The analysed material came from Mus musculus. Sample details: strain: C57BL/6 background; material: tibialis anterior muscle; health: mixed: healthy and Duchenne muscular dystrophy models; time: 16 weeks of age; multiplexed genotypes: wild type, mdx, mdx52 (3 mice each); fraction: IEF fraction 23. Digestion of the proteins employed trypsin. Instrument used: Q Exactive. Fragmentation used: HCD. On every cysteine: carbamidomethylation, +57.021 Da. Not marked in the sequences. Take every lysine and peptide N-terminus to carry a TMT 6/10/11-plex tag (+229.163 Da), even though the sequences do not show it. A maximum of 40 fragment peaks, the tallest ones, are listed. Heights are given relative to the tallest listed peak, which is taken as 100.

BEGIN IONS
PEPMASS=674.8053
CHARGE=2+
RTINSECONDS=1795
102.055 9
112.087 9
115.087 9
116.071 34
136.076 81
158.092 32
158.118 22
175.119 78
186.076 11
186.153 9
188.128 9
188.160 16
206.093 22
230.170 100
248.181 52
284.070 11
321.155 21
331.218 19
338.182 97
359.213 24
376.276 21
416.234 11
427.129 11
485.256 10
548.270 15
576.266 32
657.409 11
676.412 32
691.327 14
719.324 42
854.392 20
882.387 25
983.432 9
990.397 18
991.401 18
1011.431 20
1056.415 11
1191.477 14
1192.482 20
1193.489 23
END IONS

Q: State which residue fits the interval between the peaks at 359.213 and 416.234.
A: Subtraction gives 57.021, which matches the residue mass of glycine (G) (57.021).

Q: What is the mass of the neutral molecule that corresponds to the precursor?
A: Computed: 1347.596 Da. Method: (m/z − 1.00728) × 2.

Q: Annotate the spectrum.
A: 175.119: y1 | 338.182: y2 | 990.397: y7 | 359.213: b1 | 416.234: b2 | 576.266: b3 | 719.324: b4 | 882.387: b5 | 1011.431: b6 | 158.092: y1-NH3 | 321.155: y2-NH3 | 331.218: a1 | 548.270: a3 | 691.327: a4 | 854.392: a5 | 983.432: a6 | 102.055: imm(E) | 112.087: imm(R-NH3) | 136.076: imm(Y) | 230.170: whole tag | 991.401: y7 M+1

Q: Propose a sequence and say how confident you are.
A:
#1 EGCE(+14.02)YEYR (probable)

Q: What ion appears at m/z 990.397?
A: You are looking at y7 at m/z 990.397, which corresponds to the last 7 residues (GCEYEYR), charge 1+.

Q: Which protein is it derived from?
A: Titin (Ttn, A2ASS6), residues 27838 to 27845.